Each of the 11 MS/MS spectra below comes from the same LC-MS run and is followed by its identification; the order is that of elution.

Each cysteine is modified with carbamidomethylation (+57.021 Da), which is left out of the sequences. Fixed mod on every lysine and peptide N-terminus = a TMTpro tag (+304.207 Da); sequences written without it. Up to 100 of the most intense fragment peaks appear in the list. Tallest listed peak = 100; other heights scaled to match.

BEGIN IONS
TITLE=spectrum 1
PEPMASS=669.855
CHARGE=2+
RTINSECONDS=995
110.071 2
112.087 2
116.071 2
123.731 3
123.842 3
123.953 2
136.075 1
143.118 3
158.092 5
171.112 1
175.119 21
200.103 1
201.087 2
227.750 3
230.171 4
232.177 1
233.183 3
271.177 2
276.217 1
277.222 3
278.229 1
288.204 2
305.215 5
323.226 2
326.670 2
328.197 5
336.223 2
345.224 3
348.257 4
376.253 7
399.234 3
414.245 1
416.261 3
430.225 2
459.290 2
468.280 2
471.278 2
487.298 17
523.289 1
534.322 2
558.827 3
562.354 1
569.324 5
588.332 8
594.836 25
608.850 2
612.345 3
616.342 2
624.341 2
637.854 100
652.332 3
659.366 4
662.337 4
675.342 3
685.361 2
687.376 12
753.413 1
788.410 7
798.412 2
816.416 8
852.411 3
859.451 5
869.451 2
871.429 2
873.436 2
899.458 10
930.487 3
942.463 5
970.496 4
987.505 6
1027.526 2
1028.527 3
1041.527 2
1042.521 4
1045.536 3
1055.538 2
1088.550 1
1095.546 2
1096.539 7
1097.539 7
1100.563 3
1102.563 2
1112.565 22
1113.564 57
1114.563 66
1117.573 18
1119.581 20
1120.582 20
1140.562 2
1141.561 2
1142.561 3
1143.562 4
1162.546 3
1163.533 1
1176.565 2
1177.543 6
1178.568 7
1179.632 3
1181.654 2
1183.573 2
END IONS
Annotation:
175.119 → y1 +R
288.204 → y2 +L
345.224 → y3 +G
416.261 → y4 +A
487.298 → y5 +A
616.342 → y6 +E
687.376 → y7 +A
816.416 → y8 +E
376.253 → b1 +A
523.289 → b2 +M(+15.99)
652.332 → b3 +E
852.411 → b5 +AE
158.092 → y1-NH3
271.177 → y2-NH3
328.197 → y3-NH3
399.234 → y4-NH3
798.412 → y8-H2O
899.458 → y9-CH4SO
459.290 → b2-CH4SO
588.332 → b3-CH4SO
659.366 → b4-CH4SO
788.410 → b5-CH4SO
859.451 → b6-CH4SO
930.487 → b7-CH4SO
987.505 → b8-CH4SO
348.257 → a1
624.341 → a3
637.854 → precursor-CH4SO²⁺
112.087 → imm. R-NH3
305.215 → intact tag
Interpretation: AM(+15.99)EAEAAGLR (confidence 0.99)
Explained intensity: 39%

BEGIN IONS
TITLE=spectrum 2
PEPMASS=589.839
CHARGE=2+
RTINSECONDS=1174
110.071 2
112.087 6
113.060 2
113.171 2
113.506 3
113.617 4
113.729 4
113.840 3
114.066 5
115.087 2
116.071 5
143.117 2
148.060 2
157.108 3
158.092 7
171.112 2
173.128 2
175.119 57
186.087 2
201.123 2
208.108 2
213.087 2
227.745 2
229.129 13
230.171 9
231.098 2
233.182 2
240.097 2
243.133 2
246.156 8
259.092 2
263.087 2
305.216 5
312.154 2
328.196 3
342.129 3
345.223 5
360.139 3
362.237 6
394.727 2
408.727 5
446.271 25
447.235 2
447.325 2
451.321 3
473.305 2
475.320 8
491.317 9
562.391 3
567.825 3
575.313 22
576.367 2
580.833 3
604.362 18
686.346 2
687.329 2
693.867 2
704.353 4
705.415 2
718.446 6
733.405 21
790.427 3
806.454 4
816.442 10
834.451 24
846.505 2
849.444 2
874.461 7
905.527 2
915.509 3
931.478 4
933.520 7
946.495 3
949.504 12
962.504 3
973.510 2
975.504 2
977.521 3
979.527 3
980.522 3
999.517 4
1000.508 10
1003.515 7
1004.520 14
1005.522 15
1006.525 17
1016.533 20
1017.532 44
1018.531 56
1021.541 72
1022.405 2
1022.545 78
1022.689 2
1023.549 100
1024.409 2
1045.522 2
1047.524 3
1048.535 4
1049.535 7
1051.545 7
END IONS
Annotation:
175.119 → y1 +R
246.156 → y2 +A
345.223 → y3 +V
446.271 → y4 +T
575.313 → y5 +E
704.353 → y6 +E
362.237 → b1 +G
475.320 → b2 +L
604.362 → b3 +E
733.405 → b4 +E
834.451 → b5 +T
933.520 → b6 +V
157.108 → y1-H2O
158.092 → y1-NH3
229.129 → y2-NH3
328.196 → y3-NH3
686.346 → y6-H2O
687.329 → y6-NH3
816.442 → b5-H2O
915.509 → b6-H2O
447.325 → a2
576.367 → a3
806.454 → a5
905.527 → a6
580.833 → precursor-H2O²⁺
342.129 → int(EET-H2O)
360.139 → int(EET)
112.087 → imm. R-NH3
305.216 → intact tag
Interpretation: GLEETVAR (confidence 0.99)
Explained intensity: 31%

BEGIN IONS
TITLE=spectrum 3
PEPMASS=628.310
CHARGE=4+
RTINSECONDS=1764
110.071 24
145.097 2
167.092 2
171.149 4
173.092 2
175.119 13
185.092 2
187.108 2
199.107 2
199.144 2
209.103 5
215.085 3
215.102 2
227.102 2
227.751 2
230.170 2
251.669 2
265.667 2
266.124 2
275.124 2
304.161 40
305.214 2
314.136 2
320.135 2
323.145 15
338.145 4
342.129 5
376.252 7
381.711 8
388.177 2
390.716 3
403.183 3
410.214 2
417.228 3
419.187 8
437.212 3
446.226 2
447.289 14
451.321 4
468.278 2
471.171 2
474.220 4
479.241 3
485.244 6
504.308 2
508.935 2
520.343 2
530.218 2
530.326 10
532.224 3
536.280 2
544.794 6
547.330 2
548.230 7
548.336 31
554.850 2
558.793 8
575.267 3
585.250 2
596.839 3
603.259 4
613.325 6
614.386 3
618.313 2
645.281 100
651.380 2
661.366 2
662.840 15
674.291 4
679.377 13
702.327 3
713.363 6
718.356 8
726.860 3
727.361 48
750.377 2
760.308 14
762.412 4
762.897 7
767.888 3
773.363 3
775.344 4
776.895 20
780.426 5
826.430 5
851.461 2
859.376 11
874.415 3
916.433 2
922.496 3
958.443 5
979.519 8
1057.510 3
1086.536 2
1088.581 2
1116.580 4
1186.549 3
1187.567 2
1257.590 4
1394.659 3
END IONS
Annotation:
175.119 → y1 +R
304.161 → y2 +E
419.187 → y3 +D
548.230 → y4 +E
645.281 → y5 +P
323.145 → y5²⁺
760.308 → y6 +D
859.376 → y7 +V
958.443 → y8 +V
1057.510 → y9 +V
1186.549 → y10 +E
1257.590 → y11 +A
1394.659 → y12 +H
916.433 → y17²⁺
376.252 → b1 +A
447.289 → b2 +A
548.336 → b3 +T
679.377 → b4 +M
780.426 → b5 +T
851.461 → b6 +A
922.496 → b7 +A
979.519 → b8 +G
1116.580 → b9 +H
558.793 → b9²⁺
662.840 → b11²⁺ +HA
727.361 → b12²⁺ +E
485.244 → b12³⁺
776.895 → b13²⁺ +V
826.430 → b14²⁺ +V
530.218 → y4-H2O
314.136 → y5-H2O²⁺
530.326 → b3-H2O
661.366 → b4-H2O
762.412 → b5-H2O
618.313 → b10-H2O²⁺
718.356 → b12-H2O²⁺
767.888 → b13-H2O²⁺
520.343 → a3
651.380 → a4
1088.581 → a9
145.097 → int(AT-CO)
171.149 → int(VV-CO)
173.092 → int(AT)
187.108 → int(VD-CO)
199.107 → int(PE-CO)
199.144 → int(VV)
209.103 → int(HA)
215.102 → int(VD)
227.102 → int(PE)
266.124 → int(AGH)
275.124 → int(HH)
320.135 → int(HAE-H2O)
338.145 → int(HAE)
342.129 → int(DPE)
403.183 → int(AGHH)
437.212 → int(HAEV)
471.171 → int(PEDE)
110.071 → imm. H
305.214 → intact tag
Interpretation: AATMTAAGHHAEVVVDPEDER (confidence 0.99)
Explained intensity: 81%

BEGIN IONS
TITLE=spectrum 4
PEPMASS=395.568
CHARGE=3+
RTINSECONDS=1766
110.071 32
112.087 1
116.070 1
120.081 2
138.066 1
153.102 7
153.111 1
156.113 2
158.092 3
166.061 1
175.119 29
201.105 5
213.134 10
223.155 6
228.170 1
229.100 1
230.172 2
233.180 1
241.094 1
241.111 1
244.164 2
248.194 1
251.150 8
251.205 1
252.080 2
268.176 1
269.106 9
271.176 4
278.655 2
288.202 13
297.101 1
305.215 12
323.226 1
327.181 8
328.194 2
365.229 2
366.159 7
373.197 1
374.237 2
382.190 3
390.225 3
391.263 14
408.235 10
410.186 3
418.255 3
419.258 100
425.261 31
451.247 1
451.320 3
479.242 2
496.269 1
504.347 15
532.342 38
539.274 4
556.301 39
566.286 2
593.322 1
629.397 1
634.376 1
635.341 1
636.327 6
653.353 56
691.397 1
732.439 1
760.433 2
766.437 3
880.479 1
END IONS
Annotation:
175.119 → y1 +R
288.202 → y2 +L
425.261 → y3 +H
213.134 → y3²⁺
556.301 → y4 +M
278.655 → y4²⁺
653.353 → y5 +P
327.181 → y5²⁺
766.437 → y6 +L
419.258 → b1 +N
532.342 → b2 +L
629.397 → b3 +P
760.433 → b4 +M
158.092 → y1-NH3
271.176 → y2-NH3
408.235 → y3-NH3
539.274 → y4-NH3
636.327 → y5-NH3
391.263 → a1
504.347 → a2
732.439 → a4
201.105 → int(PM-CO)
223.155 → int(HL-CO)
229.100 → int(PM)
241.111 → int(MH-CO)
251.150 → int(HL)
269.106 → int(MH)
366.159 → int(PMH)
382.190 → int(MHL)
479.242 → int(LPMH)
110.071 → imm. H
112.087 → imm. R-NH3
305.215 → intact tag
Interpretation: NLPMHLR (confidence 0.99)
Explained intensity: 89%

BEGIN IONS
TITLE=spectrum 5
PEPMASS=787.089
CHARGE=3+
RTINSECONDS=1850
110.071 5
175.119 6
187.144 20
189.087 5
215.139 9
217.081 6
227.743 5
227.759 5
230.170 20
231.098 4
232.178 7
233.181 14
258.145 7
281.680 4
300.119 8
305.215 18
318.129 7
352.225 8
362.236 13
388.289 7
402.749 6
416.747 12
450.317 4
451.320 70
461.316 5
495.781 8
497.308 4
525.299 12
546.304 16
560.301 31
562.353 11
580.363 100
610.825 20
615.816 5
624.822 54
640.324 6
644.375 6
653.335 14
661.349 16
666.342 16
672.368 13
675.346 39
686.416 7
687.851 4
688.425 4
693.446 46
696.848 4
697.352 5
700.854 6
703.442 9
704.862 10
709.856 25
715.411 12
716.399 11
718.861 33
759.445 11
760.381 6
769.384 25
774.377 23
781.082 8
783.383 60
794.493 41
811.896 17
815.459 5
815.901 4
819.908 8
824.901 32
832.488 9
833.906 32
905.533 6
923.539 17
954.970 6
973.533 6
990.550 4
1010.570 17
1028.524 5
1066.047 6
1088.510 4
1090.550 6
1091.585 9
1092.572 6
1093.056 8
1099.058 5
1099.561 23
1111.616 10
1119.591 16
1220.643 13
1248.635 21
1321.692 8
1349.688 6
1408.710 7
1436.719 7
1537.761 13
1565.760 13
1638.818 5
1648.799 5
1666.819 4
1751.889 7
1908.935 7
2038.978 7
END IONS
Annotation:
451.320 → y1 +K
580.363 → y2 +E
693.446 → y3 +L
794.493 → y4 +T
923.539 → y5 +E
1010.570 → y6 +S
1111.616 → y7 +T
461.316 → b1 +R
703.442 → b3 +LE
352.225 → b3²⁺
832.488 → b4 +E
416.747 → b4²⁺
990.550 → b6 +GT
495.781 → b6²⁺
1119.591 → b7 +E
560.301 → b7²⁺
1248.635 → b8 +E
624.822 → b8²⁺
1349.688 → b9 +T
675.346 → b9²⁺
1436.719 → b10 +S
718.861 → b10²⁺
1565.760 → b11 +E
783.383 → b11²⁺
1666.819 → b12 +T
833.906 → b12²⁺
1908.935 → b14 +LE
954.970 → b14²⁺
562.353 → y2-H2O
281.680 → y2-H2O²⁺
905.533 → y5-H2O
819.908 → y12-H2O²⁺
686.416 → b3-NH3
815.459 → b4-NH3
973.533 → b6-NH3
615.816 → b8-H2O²⁺
666.342 → b9-H2O²⁺
709.856 → b10-H2O²⁺
774.377 → b11-H2O²⁺
1648.799 → b12-H2O
824.901 → b12-H2O²⁺
1220.643 → a8
1321.692 → a9
1537.761 → a11
1638.818 → a12
781.082 → precursor-H2O³⁺
187.144 → int(TL-CO)
189.087 → int(TS)
215.139 → int(TL)
217.081 → int(SE)
231.098 → int(TE)
300.119 → int(ETS-H2O)
318.129 → int(ETS)
305.215 → intact tag
Interpretation: RLEEGTEETSETLEK (confidence 0.99)
Explained intensity: 70%

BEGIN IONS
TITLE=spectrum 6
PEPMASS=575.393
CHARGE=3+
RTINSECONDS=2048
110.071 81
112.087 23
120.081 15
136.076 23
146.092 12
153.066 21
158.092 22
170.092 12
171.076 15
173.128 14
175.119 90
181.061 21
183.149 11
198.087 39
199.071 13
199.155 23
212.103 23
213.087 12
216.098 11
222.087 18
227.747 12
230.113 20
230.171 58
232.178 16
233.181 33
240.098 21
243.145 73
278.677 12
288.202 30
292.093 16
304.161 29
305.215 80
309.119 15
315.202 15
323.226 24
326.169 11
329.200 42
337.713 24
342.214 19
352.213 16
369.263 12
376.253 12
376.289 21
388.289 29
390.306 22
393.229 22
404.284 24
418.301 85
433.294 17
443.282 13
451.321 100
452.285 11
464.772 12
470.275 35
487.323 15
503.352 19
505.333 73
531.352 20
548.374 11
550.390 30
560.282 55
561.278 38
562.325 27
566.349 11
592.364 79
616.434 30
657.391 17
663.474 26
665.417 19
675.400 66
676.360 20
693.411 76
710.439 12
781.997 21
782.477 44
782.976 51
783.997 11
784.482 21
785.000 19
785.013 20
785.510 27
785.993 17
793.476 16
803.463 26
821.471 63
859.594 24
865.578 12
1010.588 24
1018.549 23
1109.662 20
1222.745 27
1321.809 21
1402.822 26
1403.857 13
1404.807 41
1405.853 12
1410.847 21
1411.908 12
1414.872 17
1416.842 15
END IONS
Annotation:
451.321 → y1 +K
550.390 → y2 +V
663.474 → y3 +I
859.594 → y5 +PV
376.253 → b1 +A
865.578 → b3 +GK
433.294 → b3²⁺
531.352 → b5²⁺ +PV
305.215 → intact tag
Interpretation: AGKPVIVK (confidence 0.90)
Explained intensity: 12%

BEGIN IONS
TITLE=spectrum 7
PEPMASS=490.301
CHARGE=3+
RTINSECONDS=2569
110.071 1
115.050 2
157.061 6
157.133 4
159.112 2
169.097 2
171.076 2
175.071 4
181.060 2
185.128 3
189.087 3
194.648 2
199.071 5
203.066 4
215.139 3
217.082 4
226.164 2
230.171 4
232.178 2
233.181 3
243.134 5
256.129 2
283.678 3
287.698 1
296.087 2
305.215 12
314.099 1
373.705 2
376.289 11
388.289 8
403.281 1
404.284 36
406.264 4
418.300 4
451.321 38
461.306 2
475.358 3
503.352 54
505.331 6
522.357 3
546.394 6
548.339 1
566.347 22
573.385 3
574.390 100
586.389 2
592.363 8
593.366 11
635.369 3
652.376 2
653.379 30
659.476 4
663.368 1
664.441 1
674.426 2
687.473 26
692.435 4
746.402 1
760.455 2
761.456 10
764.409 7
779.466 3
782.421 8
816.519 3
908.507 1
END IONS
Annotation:
451.321 → y1 +K
226.164 → y1²⁺
566.347 → y2 +D
283.678 → y2²⁺
653.379 → y3 +S
782.421 → y4 +E
404.284 → b1 +V
503.352 → b2 +V
574.390 → b3 +A
687.473 → b4 +L
816.519 → b5 +E
548.339 → y2-H2O
635.369 → y3-H2O
764.409 → y4-H2O
376.289 → a1
475.358 → a2
546.394 → a3
659.476 → a4
157.133 → int(AL-CO)
175.071 → int(SD-CO)
185.128 → int(AL)
189.087 → int(ES-CO)
199.071 → int(ES-H2O)
203.066 → int(SD)
215.139 → int(LE-CO)
217.082 → int(ES)
243.134 → int(LE)
305.215 → intact tag
Interpretation: VVALESDK (confidence 0.99)
Explained intensity: 78%

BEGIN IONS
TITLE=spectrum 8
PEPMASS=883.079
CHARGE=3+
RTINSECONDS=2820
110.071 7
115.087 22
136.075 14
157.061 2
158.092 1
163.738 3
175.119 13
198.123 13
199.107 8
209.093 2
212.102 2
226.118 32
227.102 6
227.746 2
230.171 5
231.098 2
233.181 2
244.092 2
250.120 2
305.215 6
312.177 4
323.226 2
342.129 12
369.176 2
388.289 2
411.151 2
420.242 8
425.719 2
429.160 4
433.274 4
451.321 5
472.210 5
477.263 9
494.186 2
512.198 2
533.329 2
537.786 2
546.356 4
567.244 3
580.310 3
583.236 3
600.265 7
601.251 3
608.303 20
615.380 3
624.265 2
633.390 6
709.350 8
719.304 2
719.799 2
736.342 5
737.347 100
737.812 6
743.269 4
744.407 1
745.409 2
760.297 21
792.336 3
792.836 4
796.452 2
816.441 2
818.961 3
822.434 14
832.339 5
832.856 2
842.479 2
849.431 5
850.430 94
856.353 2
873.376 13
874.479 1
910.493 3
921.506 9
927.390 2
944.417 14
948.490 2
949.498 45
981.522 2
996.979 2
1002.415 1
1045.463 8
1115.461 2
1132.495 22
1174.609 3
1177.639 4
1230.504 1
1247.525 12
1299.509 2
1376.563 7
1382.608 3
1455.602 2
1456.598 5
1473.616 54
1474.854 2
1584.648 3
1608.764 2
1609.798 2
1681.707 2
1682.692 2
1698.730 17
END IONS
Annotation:
175.119 → y1 +R
312.177 → y2 +H
472.210 → y3 +C
600.265 → y4 +Q
760.297 → y5 +C
873.376 → y6 +I
944.417 → y7 +A
1045.463 → y8 +T
1132.495 → y9 +S
1247.525 → y10 +D
624.265 → y10²⁺
1376.563 → y11 +E
1473.616 → y12 +P
1698.730 → y14 +PQ
420.242 → b1 +D
477.263 → b2 +G
608.303 → b3 +M
737.347 → b4 +E
850.430 → b5 +L
949.498 → b6 +V
1174.609 → b8 +PQ
158.092 → y1-NH3
583.236 → y4-NH3
743.269 → y5-NH3
856.353 → y6-NH3
927.390 → y7-NH3
1115.461 → y9-NH3
1230.504 → y10-NH3
1455.602 → y12-H2O
1456.598 → y12-NH3
1584.648 → y13-NH3
792.336 → y13-H2O²⁺
792.836 → y13-NH3²⁺
1681.707 → y14-NH3
580.310 → a3
709.350 → a4
822.434 → a5
921.506 → a6
198.123 → int(PQ-CO)
199.107 → int(PE-CO)
209.093 → int(PE-H2O)
226.118 → int(PQ)
227.102 → int(PE)
342.129 → int(PED)
429.160 → int(PEDS)
567.244 → int(PQPED)
110.071 → imm. H
305.215 → intact tag
Interpretation: DGMELVPQPEDSTAICQCHR (confidence 0.99)
Explained intensity: 79%

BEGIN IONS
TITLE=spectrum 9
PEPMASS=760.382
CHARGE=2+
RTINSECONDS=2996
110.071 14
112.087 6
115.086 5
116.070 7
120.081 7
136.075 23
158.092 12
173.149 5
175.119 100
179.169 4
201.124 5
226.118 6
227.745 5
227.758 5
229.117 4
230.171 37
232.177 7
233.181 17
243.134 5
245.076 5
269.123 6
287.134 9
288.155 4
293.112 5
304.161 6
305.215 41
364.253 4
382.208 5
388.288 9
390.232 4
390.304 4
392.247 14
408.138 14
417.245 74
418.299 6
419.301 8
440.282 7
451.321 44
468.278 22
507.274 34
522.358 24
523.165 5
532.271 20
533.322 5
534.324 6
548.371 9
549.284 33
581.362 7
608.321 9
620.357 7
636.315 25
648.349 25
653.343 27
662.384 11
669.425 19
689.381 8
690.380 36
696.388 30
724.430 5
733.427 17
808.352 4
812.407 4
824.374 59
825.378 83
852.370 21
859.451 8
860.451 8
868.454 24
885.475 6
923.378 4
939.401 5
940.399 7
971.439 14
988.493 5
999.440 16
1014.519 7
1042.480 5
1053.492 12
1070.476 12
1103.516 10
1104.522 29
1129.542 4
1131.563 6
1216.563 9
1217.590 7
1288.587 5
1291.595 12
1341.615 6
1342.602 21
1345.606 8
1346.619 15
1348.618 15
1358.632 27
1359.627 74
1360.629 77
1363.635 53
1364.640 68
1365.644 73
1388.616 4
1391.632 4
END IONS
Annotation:
175.119 → y1 +R
304.161 → y2 +E
417.245 → y3 +L
532.271 → y4 +D
824.374 → y6 +YE
939.401 → y7 +D
468.278 → b1 +Y
581.362 → b2 +L
696.388 → b3 +D
859.451 → b4 +Y
988.493 → b5 +E
1103.516 → b6 +D
158.092 → y1-NH3
287.134 → y2-NH3
440.282 → a1
408.138 → int(DYE)
523.165 → int(DYED)
112.087 → imm. R-NH3
136.075 → imm. Y
305.215 → intact tag
860.451 → b4 iso1
Interpretation: YLDYEDLER (confidence 0.99)
Explained intensity: 27%

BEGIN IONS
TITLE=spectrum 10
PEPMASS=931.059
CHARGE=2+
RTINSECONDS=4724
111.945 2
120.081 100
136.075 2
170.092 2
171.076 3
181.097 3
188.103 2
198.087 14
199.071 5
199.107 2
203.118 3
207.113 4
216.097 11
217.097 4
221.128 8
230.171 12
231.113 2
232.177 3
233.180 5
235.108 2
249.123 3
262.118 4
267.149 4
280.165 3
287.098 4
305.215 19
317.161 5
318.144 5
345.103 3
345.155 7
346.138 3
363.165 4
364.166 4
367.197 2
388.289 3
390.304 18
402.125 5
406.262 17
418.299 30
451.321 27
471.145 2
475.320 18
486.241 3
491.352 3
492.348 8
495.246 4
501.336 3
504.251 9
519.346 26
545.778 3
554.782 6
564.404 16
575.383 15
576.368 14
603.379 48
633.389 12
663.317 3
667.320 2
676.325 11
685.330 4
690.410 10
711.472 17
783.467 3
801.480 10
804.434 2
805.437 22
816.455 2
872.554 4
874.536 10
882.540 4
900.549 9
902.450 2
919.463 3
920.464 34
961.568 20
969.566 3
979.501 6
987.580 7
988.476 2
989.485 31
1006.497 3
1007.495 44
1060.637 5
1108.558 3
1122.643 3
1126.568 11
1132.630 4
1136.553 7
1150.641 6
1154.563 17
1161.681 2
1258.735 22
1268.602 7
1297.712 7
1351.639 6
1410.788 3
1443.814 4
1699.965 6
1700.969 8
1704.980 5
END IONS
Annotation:
451.321 → y1 +K
564.404 → y2 +L
711.472 → y3 +F
874.536 → y4 +Y
961.568 → y5 +S
1060.637 → y6 +V
1161.681 → y7 +T
1258.735 → y8 +P
1443.814 → y10 +GQ
418.299 → b1 +I
475.320 → b2 +G
603.379 → b3 +Q
801.480 → b5 +PT
900.549 → b6 +V
987.580 → b7 +S
1150.641 → b8 +Y
1297.712 → b9 +F
1410.788 → b10 +L
783.467 → b5-H2O
882.540 → b6-H2O
969.566 → b7-H2O
1132.630 → b8-H2O
390.304 → a1
575.383 → a3
872.554 → a6
1122.643 → a8
181.097 → int(PT-H2O)
199.107 → int(PT)
120.081 → imm. F
136.075 → imm. Y
305.215 → intact tag
Interpretation: IGQPTVSYFLK (confidence 0.99)
Explained intensity: 47%

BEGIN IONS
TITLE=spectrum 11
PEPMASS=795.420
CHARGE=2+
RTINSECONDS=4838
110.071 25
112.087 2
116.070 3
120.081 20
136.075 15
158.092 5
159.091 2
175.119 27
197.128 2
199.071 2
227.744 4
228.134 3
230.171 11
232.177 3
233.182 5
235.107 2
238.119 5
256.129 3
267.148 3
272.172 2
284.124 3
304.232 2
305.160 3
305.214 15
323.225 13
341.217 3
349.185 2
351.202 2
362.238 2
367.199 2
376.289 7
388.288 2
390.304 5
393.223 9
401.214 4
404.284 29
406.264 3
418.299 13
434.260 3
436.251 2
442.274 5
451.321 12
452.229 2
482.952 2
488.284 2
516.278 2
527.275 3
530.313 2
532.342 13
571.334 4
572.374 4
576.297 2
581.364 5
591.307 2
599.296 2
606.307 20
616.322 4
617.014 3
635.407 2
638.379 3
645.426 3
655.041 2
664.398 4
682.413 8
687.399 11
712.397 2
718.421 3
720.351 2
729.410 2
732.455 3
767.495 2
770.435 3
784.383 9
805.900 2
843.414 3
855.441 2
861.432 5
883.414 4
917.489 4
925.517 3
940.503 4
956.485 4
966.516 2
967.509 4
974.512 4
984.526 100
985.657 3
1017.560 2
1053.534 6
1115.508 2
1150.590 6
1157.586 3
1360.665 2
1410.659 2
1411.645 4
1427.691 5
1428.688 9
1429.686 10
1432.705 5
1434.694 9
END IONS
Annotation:
175.119 → y1 +R
616.322 → y4 +FFF
729.410 → y5 +I
984.526 → y8 +PGT
434.260 → b1 +E
606.307 → b3 +GD
861.432 → b6 +PGT
974.512 → b7 +I
158.092 → y1-NH3
305.160 → y2-NH3
452.229 → y3-NH3
599.296 → y4-NH3
966.516 → y8-H2O
967.509 → y8-NH3
843.414 → b6-H2O
956.485 → b7-H2O
406.264 → a1
238.119 → int(PGT-H2O)
256.129 → int(PGT)
516.278 → int(PGTIF)
112.087 → imm. R-NH3
120.081 → imm. F
305.214 → intact tag
Interpretation: EGDPGTIFFFR (confidence 0.95)
Explained intensity: 39%

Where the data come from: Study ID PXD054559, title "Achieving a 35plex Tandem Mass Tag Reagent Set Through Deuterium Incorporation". Material from Homo sapiens was analysed. Sample conditions: material: cells. Proteolysis was carried out with trypsin. The method of fragmentation was HCD.